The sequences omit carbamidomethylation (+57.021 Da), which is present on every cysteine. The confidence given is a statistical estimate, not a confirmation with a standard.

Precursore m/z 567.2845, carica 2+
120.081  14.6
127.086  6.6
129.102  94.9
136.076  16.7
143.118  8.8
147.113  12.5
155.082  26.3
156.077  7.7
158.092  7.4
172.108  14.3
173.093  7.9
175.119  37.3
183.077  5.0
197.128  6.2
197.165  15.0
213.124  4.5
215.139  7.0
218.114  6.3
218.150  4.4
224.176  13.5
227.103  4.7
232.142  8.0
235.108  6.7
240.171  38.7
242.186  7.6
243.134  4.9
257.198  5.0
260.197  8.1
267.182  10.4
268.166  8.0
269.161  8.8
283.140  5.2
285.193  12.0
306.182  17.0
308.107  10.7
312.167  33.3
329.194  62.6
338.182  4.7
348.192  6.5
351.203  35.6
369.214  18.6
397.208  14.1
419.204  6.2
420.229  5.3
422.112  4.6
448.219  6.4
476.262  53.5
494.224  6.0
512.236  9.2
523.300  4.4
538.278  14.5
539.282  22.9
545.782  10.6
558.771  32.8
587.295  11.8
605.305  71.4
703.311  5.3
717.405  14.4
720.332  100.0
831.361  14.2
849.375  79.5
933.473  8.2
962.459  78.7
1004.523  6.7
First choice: [Carbamyl]-KLEDEFPGR, secure
Modifications: carbamylation on the N-terminus
Theoretical neutral mass: 1132.5513 Da
Precursor mass error: +2.8 ppm
Bond coverage: 8 of 8
Species: Homo sapiens
Measured neutral mass: 1132.554 Da
Order not fixed by the main ion series: none
Fragment ions:
| m/z | ion |
|---|---|
| 720.332 | y6 |
| 849.375 | y7 |
| 962.459 | y8 |
| 605.305 | y5 |
| 329.194 | y3 |
| 476.262 | y4 |
| 175.119 | y1 |
| 312.167 | y3-NH3 |
| 558.771 | precursor-NH3++ |
| 155.082 | internal PG |
| 120.081 | immonium F |
| 172.108 | b1 |
| 831.361 | y7-H2O |
| 397.208 | b3-NH3 |
| 285.193 | b2 |
| 587.295 | y5-H2O |
| 267.182 | b2-H2O |
| 512.236 | b4-NH3 |
| 268.166 | b2-NH3 |
| 232.142 | y2 |
| 158.092 | y1-NH3 |
| 215.139 | internal LE-CO |
| 127.086 | internal PG-CO |
| 703.311 | y6-NH3 |
| 257.198 | a2 |
| 243.134 | internal LE |

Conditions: The sample originates from Homo sapiens. Sample conditions: clinical group: histologically normal; time: fetal; material: brain; extract: basic reversed-phase peptide fractionation; method: basic reversed-phase fractionation, LTQ Orbitrap Elite; fraction: 07. Digestion protease: trypsin. Tandem mass spectra were obtained by HCD.